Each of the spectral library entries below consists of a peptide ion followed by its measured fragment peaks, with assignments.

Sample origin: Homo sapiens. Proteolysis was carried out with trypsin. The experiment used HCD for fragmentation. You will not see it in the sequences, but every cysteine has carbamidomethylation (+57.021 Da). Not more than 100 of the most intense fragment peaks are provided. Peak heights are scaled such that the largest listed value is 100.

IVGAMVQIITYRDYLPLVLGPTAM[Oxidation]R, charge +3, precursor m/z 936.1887
104.053 6 immonium M
120.081 7
136.076 9 immonium Y
175.119 6 y1
183.150 15 LP-CO internal
185.165 85 a2
211.144 33 LP internal
213.160 38 b2
228.135 17 VQ internal
242.150 4 QI internal
260.107 12 GAM internal
270.182 34 b3
283.176 5
300.156 7
310.213 23 PLV internal
313.224 11 a4
331.180 8
338.208 8
341.219 21 b4
359.175 27 MVQ internal
373.191 8
396.260 7
423.296 6 LPLV internal
430.247 4
440.288 2
444.263 7 a5
458.166 5
458.243 13
472.259 21 b5
524.275 7
526.304 4
527.294 15 y10-NH3^2+
535.806 9 y10^2+
571.329 9 b6
584.315 38 y6-CH4SO
591.292 25 y5
600.317 7
648.313 65 y6
697.399 27 y7-CH4SO
699.387 9 b7
713.401 5
761.398 38 y7
777.445 4 y14-CH4SO^2+
796.468 15 y8-CH4SO
803.432 2 b14-H2O^2+
809.443 5 y14^2+
812.394 6
812.468 5 b8
858.974 5 y15-CH4SO^2+
860.466 22 y8
890.973 5 y15^2+
909.487 11
925.476 6
941.498 12 y16^2+
966.040 19 y17-CH4SO^2+
973.549 5 y9
978.481 4
978.980 8
987.545 3
989.552 4
998.041 22 y17^2+
1006.606 51 y10-CH4SO
1022.586 17 y18-CH4SO^2+
1028.015 6
1054.584 19 y18^2+
1070.604 48 y10
1078.101 7
1083.531 4
1086.613 53 y19-CH4SO^2+
1092.046 5
1110.102 4 y19-NH3^2+
1110.599 7 y19-NH3^2+ isotope
1118.611 32 y19^2+
1121.586 3
1135.606 5
1136.148 38 y20-CH4SO^2+
1141.575 2
1152.602 5
1166.619 8
1168.146 29 y20^2+
1183.688 4 y11
1201.669 31 y21-CH4SO^2+
1233.667 25 y21^2+
1237.185 9
1248.653 7
1265.697 100 y23-CH4SO^2+
1269.688 7
1270.174 4
1297.697 67 y23^2+
1315.226 13 y24-CH4SO^2+
1346.753 4 y12
1347.228 6 y24^2+
1347.741 11 y24^2+ isotope
1411.705 7
1475.825 5
1524.789 11
1623.864 8 b14
1708.931 8
1709.940 11
1736.941 21 b15
Assignment confidence: near certain

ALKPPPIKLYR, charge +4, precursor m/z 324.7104
101.071 5
110.071 1
116.070 1
120.081 17
126.055 7
129.054 3
129.102 100
130.086 5
132.080 5
136.075 2 immonium Y
137.116 4
143.117 1
147.112 7
155.126 1
157.049 5
157.133 16 a2
158.091 1 y1-NH3
159.091 3
162.481 1
165.139 1
167.117 5 b2-H2O
170.059 5
175.060 7
175.119 14 y1
181.133 3
183.149 33 PI-CO internal
185.128 3 b2
185.165 1
187.086 3
187.144 17
191.644 1
195.125 6
197.164 1
199.180 8
201.123 2
204.134 4
211.144 7 PI internal
225.122 3
226.154 7 KP internal
230.129 3
233.164 5
240.170 8
242.158 1
242.186 6 LK internal
244.165 7
252.171 2
254.148 9
258.123 3
260.196 7
261.131 3
261.158 1
275.170 3
276.133 5
281.670 2 y4-NH3^2+
282.162 1
290.184 3 y4^2+
295.212 4 b3-H2O
308.197 1 PPI internal
310.494 5
313.223 4 b3
316.197 7
319.511 1
321.154 1 y2-NH3
322.184 1
322.217 1
327.191 1
328.538 1 y8^3+
338.180 8 y2
339.238 2 LKP internal
346.725 4 y5^2+
365.896 2
367.234 6
370.245 3
371.231 4
388.256 3
389.216 1
391.233 8
392.265 3 b4-H2O
395.251 33 y6^2+
405.248 1 KLY internal
410.275 21 b4
422.236 8
435.271 14
443.714 1
443.778 31 y7^2+
451.265 24 y3
469.775 1
492.303 22 y8^2+
534.339 1
535.322 16
548.350 3
559.354 1
562.334 3 y4-NH3
577.312 2
579.360 45 y4
631.389 6
675.420 3 y5-NH3
692.444 17 y5
789.495 19 y6
886.550 5 y7
Assignment confidence: near certain

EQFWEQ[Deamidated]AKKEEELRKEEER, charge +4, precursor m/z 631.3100
110.072 19
120.082 96 immonium F
129.067 72
129.103 59
130.066 12
131.082 9
132.081 16
143.118 17
157.098 14
159.078 9
159.092 70 immonium W
167.020 26
167.082 10
169.134 11
171.114 14
175.087 32
175.120 100 y1
185.093 10
187.087 15
195.077 19
200.141 12 AK internal
212.104 28
216.102 12
217.135 11
223.072 21
225.101 10
228.100 10
240.099 89 b2-H2O
240.137 9
241.082 13 b2-NH3
258.109 14 b2
278.160 21
304.163 93 y2
306.162 35 FW-CO internal
316.130 20 WE internal
328.225 10
334.157 33 FW internal
342.146 11
359.173 11
380.195 9
384.190 12
387.167 29 b3-H2O
399.212 43
425.180 10
433.204 17 y3
445.178 12
455.229 10
471.756 9 y7-NH3^2+
480.269 84 y7^2+
514.237 16
524.249 19
527.158 18
528.223 18
544.792 27 y8^2+
552.946 13
553.280 23
556.221 11
558.638 14 y13^3+
573.248 16 b4-H2O
581.299 15
595.288 17
595.646 32
599.308 10
601.646 16 y14^3+
604.976 12
609.312 42 y9^2+
613.308 15
614.313 20
622.805 12
638.660 58
644.663 46 y15^3+
649.828 12
664.829 15 y10-H2O^2+
666.342 16
666.672 23
673.835 56 y10^2+
690.340 24 y5
701.016 28
706.691 72 y16^3+
737.885 60 y11^2+
738.383 64 y11^2+ isotope
746.370 25
750.382 10
755.712 66 y17^3+
801.932 42 y12^2+
805.905 10
828.920 15
829.405 23
837.451 47 y13^2+
893.462 15 y14-NH3^2+
901.968 43 y14^2+
907.966 10
920.949 11
942.495 12 y7-NH3
957.483 9 y15-H2O^2+
957.976 17 y15-NH3^2+
966.489 50 y15^2+
972.987 13
981.487 14
1005.487 11
Assignment confidence: near certain

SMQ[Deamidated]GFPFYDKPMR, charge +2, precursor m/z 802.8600
110.072 2
120.081 3 immonium F
129.102 1
136.075 3 immonium Y
143.081 9
147.112 1
160.034 1
175.118 2 y1
191.085 13 a2
199.180 2
200.776 1
213.087 2
219.079 13 b2
231.098 2
232.142 1
249.122 2
277.117 2
283.142 2
292.495 1
305.301 1
313.024 2
318.110 1 MQ[Deamidated]G internal
321.127 3
348.122 3 b3
366.181 1
376.149 2
403.164 2
403.211 10 y3
403.257 2
405.143 12 b4
442.280 2
449.232 2
450.164 2
465.197 3
501.740 2
506.211 2
523.220 4 PFYD internal
524.219 18 a5
526.218 2
527.264 21 y8^2+
531.308 21 y4
534.202 4 b5-H2O
539.333 3
548.314 4
552.211 8 b5
552.306 2
600.798 4 y9^2+
605.237 2
610.278 3
610.776 3
619.357 4
629.308 17 y10^2+
639.341 3
646.336 3 y5
651.311 3 PFYDK internal
653.677 8
654.003 2
669.324 3
676.613 2
693.828 13 y11^2+
731.636 4
745.885 4
776.779 2
789.650 2
793.849 6
794.876 7
795.859 2
809.394 7 y6
873.412 3
904.446 7
931.433 3
956.466 7 y7
979.514 3
984.436 3
985.974 2
994.977 13
995.481 19
1036.493 3 y8-NH3
1053.518 100 y8
1064.996 3
1257.610 10 y10
1386.659 3 y11
1387.638 3
Assignment confidence: very likely